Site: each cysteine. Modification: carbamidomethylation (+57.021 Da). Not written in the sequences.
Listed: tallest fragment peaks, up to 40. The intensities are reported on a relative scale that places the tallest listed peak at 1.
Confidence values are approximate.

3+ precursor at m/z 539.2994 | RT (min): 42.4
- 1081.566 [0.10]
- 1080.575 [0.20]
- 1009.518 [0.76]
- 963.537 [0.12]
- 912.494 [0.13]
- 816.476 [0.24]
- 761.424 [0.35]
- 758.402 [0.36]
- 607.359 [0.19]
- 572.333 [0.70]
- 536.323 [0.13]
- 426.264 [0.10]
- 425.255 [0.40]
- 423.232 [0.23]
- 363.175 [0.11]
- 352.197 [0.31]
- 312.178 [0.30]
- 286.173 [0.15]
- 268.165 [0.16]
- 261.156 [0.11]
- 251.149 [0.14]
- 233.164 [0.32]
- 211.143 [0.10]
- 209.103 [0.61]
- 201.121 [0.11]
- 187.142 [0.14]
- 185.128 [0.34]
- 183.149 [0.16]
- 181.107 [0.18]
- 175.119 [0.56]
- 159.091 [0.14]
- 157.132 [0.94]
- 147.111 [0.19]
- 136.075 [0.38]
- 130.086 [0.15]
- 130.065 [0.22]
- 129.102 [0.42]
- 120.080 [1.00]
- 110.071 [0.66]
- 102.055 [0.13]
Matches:
1) ALTIHAPGPWFLHR, 99%
Precursor mass error: -1.2 ppm; Explained intensity: 75%; Bond coverage: 11 of 13; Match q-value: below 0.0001; Protein match: At5g13070 (At5g13070, Q9FYA3); Protein positions: 60-73; Protein's organism: Arabidopsis thaliana; Neutral mass: 1614.876 Da; Stretches of unproven order: A1-L2, I4-H5
Identified fragments: {"175.12": "y1", "312.18": "y2", "425.26": "y3", "572.33": "y4", "758.40": "y5", "912.49": "y7", "1009.52": "y8", "1080.58": "y9", "185.13": "b2", "286.17": "b3", "536.32": "b5", "607.36": "b6", "761.42": "b8", "268.17": "b3-H2O", "157.13": "a2", "181.11": "int HA-CO", "209.10": "int HA", "251.15": "int IH", "352.20": "int TIH", "363.18": "int HAPG", "423.23": "int TIHA", "110.07": "immonium H", "120.08": "immonium F", "159.09": "immonium W"}

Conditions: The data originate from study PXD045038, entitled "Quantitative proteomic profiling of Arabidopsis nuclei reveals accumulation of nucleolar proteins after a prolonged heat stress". Species: Arabidopsis thaliana. The proteins were cleaved with trypsin. The mass spectrometer was Q Exactive Plus.